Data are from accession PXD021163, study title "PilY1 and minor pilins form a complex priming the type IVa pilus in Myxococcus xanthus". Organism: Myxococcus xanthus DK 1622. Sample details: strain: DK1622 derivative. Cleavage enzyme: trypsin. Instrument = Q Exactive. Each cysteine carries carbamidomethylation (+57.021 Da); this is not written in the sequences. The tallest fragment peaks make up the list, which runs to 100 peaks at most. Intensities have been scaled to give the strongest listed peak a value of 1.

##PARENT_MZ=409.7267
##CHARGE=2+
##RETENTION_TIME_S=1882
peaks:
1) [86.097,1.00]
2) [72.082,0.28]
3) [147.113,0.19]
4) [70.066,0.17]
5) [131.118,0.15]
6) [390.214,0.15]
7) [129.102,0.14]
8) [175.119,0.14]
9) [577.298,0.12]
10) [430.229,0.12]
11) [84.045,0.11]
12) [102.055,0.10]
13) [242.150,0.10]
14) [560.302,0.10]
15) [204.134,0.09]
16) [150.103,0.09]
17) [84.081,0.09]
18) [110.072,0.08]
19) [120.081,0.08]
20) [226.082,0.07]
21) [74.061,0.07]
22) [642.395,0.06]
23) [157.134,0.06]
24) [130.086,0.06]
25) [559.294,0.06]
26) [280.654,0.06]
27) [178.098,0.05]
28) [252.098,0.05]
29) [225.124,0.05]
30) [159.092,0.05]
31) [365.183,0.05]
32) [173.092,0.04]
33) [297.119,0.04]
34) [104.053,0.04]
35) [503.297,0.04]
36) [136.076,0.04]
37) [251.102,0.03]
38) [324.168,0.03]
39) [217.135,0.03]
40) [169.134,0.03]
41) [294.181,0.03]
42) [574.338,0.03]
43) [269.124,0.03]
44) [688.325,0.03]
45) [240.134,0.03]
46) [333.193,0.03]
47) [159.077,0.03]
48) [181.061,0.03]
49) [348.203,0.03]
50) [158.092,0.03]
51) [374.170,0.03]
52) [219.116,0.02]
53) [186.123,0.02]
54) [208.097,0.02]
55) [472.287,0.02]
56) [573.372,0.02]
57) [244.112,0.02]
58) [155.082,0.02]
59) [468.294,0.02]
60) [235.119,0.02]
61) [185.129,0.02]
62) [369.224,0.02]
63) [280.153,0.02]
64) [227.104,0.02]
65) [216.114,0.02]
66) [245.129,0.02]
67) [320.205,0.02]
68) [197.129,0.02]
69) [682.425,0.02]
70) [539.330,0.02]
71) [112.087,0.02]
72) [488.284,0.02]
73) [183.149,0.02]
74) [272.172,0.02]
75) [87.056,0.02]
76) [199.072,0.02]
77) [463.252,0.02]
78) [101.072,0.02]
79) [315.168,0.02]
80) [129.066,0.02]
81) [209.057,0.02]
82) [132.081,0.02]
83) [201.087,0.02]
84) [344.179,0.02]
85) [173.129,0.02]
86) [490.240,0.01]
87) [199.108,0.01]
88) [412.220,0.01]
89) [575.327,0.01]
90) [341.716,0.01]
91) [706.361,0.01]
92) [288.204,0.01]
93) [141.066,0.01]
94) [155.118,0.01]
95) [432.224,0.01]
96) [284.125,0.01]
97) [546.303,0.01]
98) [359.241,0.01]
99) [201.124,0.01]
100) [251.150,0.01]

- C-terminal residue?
  Lysine, K.

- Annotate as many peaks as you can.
  m/z 70.066: imm(P)
m/z 84.045: imm(E-H2O)
m/z 84.081: imm(K-NH3)
m/z 86.097: imm(L/I)
m/z 101.072: imm(Q)
m/z 102.055: imm(E)
m/z 120.081: imm(F)
m/z 129.102: y1-H2O
m/z 130.086: y1-NH3
m/z 147.113: y1
m/z 186.123: y2-H2O
m/z 204.134: y2
m/z 225.124: b2-NH3
m/z 242.150: b2
m/z 284.125: int. PEG
m/z 315.168: y3-H2O
m/z 344.179: y6-H2O++
m/z 374.170: int. FPE
m/z 412.220: y4-H2O
m/z 430.229: y4
m/z 577.298: y5
m/z 688.325: y6-NH3

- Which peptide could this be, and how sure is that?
    LQFPEGK (confidence 90%)

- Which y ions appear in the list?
  y1, y2, y4 and y5.